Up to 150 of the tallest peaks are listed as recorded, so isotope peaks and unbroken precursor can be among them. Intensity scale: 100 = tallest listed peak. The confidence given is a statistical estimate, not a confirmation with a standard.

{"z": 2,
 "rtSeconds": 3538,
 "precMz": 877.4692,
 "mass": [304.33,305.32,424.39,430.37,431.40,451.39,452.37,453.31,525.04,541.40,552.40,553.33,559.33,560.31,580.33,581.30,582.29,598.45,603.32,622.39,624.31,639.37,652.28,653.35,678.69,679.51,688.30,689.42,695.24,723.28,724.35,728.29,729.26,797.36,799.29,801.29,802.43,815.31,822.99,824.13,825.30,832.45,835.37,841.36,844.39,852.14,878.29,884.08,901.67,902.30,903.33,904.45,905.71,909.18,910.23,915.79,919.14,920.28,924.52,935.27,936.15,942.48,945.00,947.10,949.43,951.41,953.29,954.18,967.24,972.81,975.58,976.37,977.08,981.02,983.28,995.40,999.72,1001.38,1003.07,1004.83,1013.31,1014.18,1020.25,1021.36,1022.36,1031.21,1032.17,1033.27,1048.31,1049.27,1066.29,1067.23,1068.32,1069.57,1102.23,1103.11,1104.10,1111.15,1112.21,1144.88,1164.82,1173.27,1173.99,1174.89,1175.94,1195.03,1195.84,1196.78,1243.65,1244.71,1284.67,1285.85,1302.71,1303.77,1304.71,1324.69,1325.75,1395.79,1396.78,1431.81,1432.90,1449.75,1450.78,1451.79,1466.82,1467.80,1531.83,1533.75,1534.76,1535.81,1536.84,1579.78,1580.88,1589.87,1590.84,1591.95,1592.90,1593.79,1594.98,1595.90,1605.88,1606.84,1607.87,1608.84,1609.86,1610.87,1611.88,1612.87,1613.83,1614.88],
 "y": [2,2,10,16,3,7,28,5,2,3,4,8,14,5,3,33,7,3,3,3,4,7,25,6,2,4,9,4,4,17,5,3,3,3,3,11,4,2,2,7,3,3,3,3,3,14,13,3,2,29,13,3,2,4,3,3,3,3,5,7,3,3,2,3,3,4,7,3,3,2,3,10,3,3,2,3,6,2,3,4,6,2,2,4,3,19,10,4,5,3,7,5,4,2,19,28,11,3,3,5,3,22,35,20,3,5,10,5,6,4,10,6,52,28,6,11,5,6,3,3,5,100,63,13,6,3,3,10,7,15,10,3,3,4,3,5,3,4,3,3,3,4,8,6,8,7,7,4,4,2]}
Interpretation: (itraq8)-FEAAETLEEAALR (firm)
Modified residues: an iTRAQ 8-plex tag on the N-terminus
Precursor mass error: +2.1 ppm
Cleavages seen: 10 of 12
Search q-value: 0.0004
Precursor neutral mass: 1752.924 Da
Residues whose order the peaks leave open: A10-L12
Fragment ions:
* 1302.71 = y12
* 581.30 = b2
* 902.30 = y8
* 452.37 = b1
* 1303.77 = y12 M+1
* 652.28 = b3
* 723.28 = b4
* 430.37 = y4
* 559.33 = y5
* 852.14 = b5
* 903.33 = y8 M+1
* 801.29 = y7
* 1324.69 = b9
* 424.39 = a1
* 1284.67 = y12-H2O
* 688.30 = y6
* 553.33 = a2
* 582.29 = b2 M+1
* 953.29 = b6
* 1285.85 = y12-H2O M+1
* 653.35 = b3 M+1
* 724.35 = b4 M+1
* 453.31 = b1 M+1
* 1325.75 = b9 M+1
* 560.31 = y5 M+1
* 802.43 = y7 M+1
* 624.31 = a3
* 689.42 = y6 M+1
* 954.18 = b6 M+1
* 1579.78 = b12
* 1580.88 = b12 M+1
* 431.40 = y4 M+1

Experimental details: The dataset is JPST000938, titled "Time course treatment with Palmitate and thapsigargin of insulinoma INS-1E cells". Sample from Rattus rattus. Sample details: material: INS-1E insulinoma cells; strain: INS-1E. Cleavage enzyme: trypsin. Data were collected with CID fragmentation on LTQ Orbitrap Velos. The fragment scans are low resolution (about ±0.5 m/z).